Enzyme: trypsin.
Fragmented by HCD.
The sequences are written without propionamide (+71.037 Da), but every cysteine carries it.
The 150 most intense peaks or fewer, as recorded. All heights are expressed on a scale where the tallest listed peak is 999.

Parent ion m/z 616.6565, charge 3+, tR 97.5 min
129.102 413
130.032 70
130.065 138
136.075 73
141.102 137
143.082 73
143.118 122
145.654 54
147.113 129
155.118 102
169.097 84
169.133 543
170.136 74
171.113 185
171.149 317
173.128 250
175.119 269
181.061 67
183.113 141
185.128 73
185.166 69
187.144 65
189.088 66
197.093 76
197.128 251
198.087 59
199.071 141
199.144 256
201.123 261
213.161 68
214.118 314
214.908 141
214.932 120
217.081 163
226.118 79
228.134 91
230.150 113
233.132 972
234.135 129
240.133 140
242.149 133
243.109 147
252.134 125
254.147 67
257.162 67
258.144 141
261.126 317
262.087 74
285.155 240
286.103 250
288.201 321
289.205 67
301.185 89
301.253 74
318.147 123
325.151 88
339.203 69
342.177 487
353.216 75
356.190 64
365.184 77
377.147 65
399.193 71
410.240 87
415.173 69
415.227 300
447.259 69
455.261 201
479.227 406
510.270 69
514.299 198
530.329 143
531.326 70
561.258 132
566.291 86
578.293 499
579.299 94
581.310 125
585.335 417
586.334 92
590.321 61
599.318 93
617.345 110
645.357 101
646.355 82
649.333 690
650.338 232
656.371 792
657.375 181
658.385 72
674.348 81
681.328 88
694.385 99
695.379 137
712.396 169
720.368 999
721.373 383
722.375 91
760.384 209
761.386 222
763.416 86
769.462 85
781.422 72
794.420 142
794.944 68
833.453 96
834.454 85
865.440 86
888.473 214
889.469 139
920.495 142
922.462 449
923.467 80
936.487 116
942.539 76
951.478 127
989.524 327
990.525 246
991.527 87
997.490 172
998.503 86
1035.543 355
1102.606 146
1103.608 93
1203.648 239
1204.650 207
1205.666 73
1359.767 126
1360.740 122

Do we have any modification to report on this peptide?
Yes, list oxidation on M16.

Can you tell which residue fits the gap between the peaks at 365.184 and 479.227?
A gap of 114.043 fits asparagine (N), residue mass 114.043.

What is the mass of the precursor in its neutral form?
1846.948 Da; that is (m/z − 1.00728) times 3.

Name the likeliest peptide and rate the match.
VNQIGSISESIAAVNM[+15.9949]AK
Conf.: 99%

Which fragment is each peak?
129.102 y1-H2O+, 147.113 y1+, 197.093 b2-NH3+, 201.123 y2-NH3+, 214.118 b2+, 240.133 int(IGS-H2O), 242.149 int(AAV), 258.144 int(IGS), 285.155 int(AVN), 301.185 y3-CH4SO+, 325.151 b3-NH3+, 342.177 b3+, 356.190 int(NQI), 365.184 y3+, 415.227 y4-CH4SO+, 455.261 b4+, 479.227 y4+, 514.299 y5-CH4SO+, 578.293 y5+, 579.299 y5+ iso1, 581.310 b6-H2O+, 585.335 y6-CH4SO+, 586.334 y6-CH4SO+ iso1, 599.318 b6+, 649.333 y6+, 650.338 y6+ iso1, 656.371 y7-CH4SO+, 657.375 y7-CH4SO+ iso1, 694.385 b7-H2O+, 695.379 b7-NH3+, 712.396 b7+, 720.368 y7+, 721.373 y7+ iso1, 722.375 y7+ iso2, 781.422 b8-H2O+, 833.453 y8+, 834.454 y8+ iso1, 920.495 y9+, 997.490 b10-H2O+
Probable second peptide in the scan: M[+15.9949]LGAVGVTLTKDDLELR [z=3] - 175.119 y1+, 261.126 b2+, 288.201 y2+, 318.147 b3+, 530.329 y4+, 645.357 y5+, 760.384 y6+, 888.473 y7+, 989.524 y8+, 1102.606 y9+